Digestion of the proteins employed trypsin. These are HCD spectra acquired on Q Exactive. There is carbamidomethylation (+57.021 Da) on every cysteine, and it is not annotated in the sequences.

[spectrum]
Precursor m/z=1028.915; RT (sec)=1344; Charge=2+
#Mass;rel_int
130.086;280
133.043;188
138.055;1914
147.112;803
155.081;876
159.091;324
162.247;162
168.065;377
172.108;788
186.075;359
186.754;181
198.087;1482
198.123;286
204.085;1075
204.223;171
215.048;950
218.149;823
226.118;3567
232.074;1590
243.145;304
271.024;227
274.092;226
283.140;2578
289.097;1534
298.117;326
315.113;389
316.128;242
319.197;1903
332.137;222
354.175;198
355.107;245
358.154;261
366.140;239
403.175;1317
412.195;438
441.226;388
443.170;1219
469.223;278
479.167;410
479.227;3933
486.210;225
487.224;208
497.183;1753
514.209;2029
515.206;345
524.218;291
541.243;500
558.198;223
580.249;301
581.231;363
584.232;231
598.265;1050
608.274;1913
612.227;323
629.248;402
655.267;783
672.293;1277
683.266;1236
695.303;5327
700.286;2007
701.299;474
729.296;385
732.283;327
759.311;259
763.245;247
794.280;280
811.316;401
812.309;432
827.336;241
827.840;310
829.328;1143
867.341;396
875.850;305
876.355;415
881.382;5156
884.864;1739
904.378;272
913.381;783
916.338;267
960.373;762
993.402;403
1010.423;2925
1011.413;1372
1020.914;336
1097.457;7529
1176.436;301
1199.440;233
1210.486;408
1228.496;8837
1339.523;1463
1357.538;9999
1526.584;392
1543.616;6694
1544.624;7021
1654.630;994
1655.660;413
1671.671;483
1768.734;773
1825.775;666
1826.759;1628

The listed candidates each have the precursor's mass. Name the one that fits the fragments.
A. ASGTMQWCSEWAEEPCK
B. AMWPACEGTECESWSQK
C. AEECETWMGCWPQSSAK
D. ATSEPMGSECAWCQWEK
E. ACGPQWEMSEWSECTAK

E (ACGPQWEMSEWSECTAK).

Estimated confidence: firm
What each peak is:
y1-17 130.09
imm C(cam) 133.04
y1 147.11
int GP 155.08
imm W 159.09
int PQ-28 198.12
y2 218.15
int PQ 226.12
b2 232.07
int GPQ 283.14
b3 289.10
int WE-18 298.12
int CGP 315.11
int WE 316.13
y3 319.20
int PQW 412.20
int CGPQ 443.17
y4 479.23
a5 486.21
b5-17 497.18
b5 514.21
int PQWE 541.24
y5 608.27
a6 672.29
b6-17 683.27
y6 695.30
b6 700.29
int PQWEMS 759.31
b7-18 811.32
b7-17 812.31
y13-18(2+) 827.34
y13-18(2+) M+1 827.84
b7 829.33
y14-17(2+) 876.36
y7 881.38
y14(2+) 884.86
y15-18(2+) 904.38
y15(2+) 913.38
b8 960.37
y16(2+) 993.40
y8 1010.42
y9 1097.46
b10 1176.44
y10-18 1210.49
y10 1228.50
y11-18 1339.52
y11 1357.54
y12-17 1526.58
y12 1543.62
y12 M+1 1544.62
y13 1671.67
y14 1768.73